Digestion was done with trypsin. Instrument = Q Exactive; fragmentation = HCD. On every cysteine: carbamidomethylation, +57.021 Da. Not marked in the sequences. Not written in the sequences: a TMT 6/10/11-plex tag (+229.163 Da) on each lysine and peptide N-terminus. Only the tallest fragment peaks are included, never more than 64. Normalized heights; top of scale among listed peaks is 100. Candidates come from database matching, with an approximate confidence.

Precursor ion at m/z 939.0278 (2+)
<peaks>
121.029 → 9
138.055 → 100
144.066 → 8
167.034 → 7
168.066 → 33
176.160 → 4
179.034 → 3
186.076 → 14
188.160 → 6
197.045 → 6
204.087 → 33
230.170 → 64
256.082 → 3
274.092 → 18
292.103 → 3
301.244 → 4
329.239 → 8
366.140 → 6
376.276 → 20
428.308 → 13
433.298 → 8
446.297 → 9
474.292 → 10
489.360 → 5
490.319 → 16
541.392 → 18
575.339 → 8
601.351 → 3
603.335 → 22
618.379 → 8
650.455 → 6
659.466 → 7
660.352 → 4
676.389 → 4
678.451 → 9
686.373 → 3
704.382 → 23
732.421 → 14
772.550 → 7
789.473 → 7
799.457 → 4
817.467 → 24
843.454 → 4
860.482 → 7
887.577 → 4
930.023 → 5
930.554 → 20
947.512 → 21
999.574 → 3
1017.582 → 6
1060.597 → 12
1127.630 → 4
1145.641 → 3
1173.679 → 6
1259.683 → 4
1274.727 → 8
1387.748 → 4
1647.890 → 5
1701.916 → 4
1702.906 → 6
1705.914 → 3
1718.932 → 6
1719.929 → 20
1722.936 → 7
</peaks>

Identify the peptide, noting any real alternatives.
PFETLLSQNQGGK, near certain

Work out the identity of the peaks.
376.276,y1
433.298,y2
490.319,y3
618.379,y4
732.421,y5
860.482,y6
947.512,y7
1060.597,y8
1173.679,y9
1274.727,y10
474.292,b2
603.335,b3
704.382,b4
817.467,b5
930.554,b6
1017.582,b7
1145.641,b8
1259.683,b9
1387.748,b10
601.351,y4-NH3
843.454,y6-NH3
686.373,b4-H2O
799.457,b5-H2O
999.574,b7-H2O
1127.630,b8-H2O
446.297,a2
575.339,a3
676.389,a4
789.473,a5
930.023,precursor-H2O²⁺
230.170,cleaved tag

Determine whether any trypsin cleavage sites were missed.
The peptide contains none.

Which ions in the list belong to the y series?
y1, y2, y3, y4, y5, y6, y7, y8, y9 and y10.